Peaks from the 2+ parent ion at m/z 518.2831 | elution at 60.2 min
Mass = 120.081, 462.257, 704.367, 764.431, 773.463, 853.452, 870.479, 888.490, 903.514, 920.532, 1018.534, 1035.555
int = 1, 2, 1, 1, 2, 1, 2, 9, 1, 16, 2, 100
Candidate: DRVTRLEF
Est. probability: 90%
Mods: none; Molecular formula: C45H74N14O14; Intensity explained: 89%; Backbone bonds with an ion: 3 of 7; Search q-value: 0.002; Neutral mass: 1034.552 Da
Fragment assignments:
Imm-F 120.081
y6 764.431
b7-NH3 853.452
b7 870.479
y7-NH3 903.514
y7 920.532
prec 1035.555

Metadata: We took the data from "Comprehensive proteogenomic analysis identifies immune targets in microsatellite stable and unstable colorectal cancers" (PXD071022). Taxon: Homo sapiens. Experimental condition: material: primary tumor tissue (colon); clinical group: colorectal adenocarcinoma; extract: HLA class I peptides (W6/32 immunoprecipitation). Take into account that no protease digestion was applied to these peptides. The peptides were measured on Orbitrap Ascend.